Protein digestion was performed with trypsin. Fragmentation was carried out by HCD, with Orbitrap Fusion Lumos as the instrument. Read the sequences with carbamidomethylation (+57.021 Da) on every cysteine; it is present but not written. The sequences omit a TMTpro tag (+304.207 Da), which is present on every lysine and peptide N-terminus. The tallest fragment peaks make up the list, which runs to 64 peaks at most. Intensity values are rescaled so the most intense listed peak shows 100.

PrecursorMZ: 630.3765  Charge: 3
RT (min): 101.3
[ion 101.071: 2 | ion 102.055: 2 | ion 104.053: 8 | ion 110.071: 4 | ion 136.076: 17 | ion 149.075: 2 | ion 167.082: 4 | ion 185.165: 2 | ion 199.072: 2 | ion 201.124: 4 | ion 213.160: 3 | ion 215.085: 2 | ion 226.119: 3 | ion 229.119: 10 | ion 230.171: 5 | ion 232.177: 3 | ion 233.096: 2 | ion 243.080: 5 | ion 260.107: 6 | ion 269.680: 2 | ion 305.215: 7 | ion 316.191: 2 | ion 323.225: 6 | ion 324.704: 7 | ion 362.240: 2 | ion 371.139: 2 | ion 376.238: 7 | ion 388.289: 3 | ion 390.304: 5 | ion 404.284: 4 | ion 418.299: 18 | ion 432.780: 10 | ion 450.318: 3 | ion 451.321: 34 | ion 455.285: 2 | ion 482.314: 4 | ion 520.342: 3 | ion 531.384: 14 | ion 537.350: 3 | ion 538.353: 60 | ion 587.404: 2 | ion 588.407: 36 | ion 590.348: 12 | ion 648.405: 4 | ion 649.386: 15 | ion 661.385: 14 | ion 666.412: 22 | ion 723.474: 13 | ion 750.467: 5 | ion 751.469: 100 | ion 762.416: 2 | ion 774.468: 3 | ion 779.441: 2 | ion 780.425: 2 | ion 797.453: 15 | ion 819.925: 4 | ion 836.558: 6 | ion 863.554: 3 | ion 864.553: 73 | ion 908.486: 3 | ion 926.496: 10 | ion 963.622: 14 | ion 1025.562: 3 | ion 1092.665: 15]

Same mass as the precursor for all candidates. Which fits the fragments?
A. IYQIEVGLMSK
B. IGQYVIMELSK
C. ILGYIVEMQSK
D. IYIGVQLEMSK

Which one? C, ILGYIVEMQSK. Count of matched b and y ions: 4 for A, 4 for B, 14 for C and 5 for D.

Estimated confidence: almost certain
Fragment assignments: 101.071 imm. Q, 102.055 imm. E, 104.053 imm. M, 136.076 imm. Y, 185.165 int. IV-CO, 201.124 int. VE-CO, 213.160 int. IV, 229.119 int. VE, 260.107 int. MQ, 269.680 y2++, 305.215 cleaved tag, 324.704 y3-H2O++, 390.304 a1, 418.299 b1, 451.321 y1, 520.342 y2-H2O, 531.384 b2, 538.353 y2, 588.407 b3, 648.405 y3-H2O, 649.386 y3-NH3, 666.412 y3, 723.474 a4, 751.469 b4, 779.441 y4-H2O, 780.425 y4-NH3, 797.453 y4, 836.558 a5, 864.553 b5, 908.486 y5-H2O, 926.496 y5, 963.622 b6, 1025.562 y6, 1092.665 b7